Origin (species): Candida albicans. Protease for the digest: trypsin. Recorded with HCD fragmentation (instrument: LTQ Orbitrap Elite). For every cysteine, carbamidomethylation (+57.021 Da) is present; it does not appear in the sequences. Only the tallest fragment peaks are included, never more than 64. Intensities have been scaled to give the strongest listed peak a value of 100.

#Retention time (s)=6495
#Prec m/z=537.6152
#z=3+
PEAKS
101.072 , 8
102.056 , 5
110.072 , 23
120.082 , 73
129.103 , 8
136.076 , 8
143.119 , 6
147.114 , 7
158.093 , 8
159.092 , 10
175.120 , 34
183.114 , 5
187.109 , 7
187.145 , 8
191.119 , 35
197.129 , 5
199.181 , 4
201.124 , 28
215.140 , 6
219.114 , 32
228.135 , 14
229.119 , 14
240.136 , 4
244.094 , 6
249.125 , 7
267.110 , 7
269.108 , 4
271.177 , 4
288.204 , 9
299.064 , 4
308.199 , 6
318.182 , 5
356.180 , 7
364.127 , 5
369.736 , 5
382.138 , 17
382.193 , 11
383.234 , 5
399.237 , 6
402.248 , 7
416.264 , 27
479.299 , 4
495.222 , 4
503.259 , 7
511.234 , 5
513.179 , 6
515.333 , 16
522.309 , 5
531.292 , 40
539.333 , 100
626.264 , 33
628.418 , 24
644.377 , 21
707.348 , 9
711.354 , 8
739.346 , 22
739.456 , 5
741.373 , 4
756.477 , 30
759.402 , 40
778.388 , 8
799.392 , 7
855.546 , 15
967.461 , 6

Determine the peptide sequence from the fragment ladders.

Precursor m/z 537.6152 at 3+ works out to 1609.824 Da neutral mass.

Reading the y ions from the C-terminus, with water plus a proton (19.018) as the start:
y1 175.120: +156.102 = R
y2 288.204: +113.084 = L/I
y3 416.264: +128.060 = Q
y4 531.292: +115.028 = D
y5 644.377: +113.085 = L/I
y6 759.402: +115.025 = D
Beyond the last y ion, up to the whole peptide (MH+): 851.43 = a stretch of undetermined residues

We read the b series from the N-terminus, starting from a proton (1.007):
b? 382.193: +381.186 = a stretch of undetermined residues
b? 511.234: +129.041 = E
b? 626.264: +115.030 = D
b? 739.346: +113.082 = L/I
b? 967.461: +228.115 = a gap that may be D + L/I, or E + V (this step gives no order)

The complement of y 759.402 lies 113.09 from b 739.346: L/I

Putting the steps together: (381.186 Da)EDLLDLDQLR. This is not a full sequence. I and L are not distinguished.

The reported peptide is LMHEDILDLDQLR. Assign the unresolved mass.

LMH weighs 381.183, for the gap of 381.186.
The whole peptide comes to 1609.813 Da, against 1609.824 measured.

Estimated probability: 0.99
Matched peaks: imm. Q 101.072 | imm. E 102.056 | imm. H 110.072 | y1-NH3 158.093 | y1 175.120 | y2-NH3 271.177 | y2 288.204 | internal-HED-H2O 364.127 | internal-HED 382.138 | b3 382.193 | y3-NH3 399.237 | y3 416.264 | internal-HEDI 495.222 | b4 511.234 | internal-MHED 513.179 | y4 531.292 | b5 626.264 | y5 644.377 | a6 711.354 | b6 739.346 | y6 759.402 | b8 967.461
Probable second peptide in the scan: AFVQILNIR, charge 2, m/z 537.33; its peaks: b2 219.114 | b3 318.182 | y3 402.248 | y4 515.333 | y5 628.418 | y6 756.477 | y7 855.546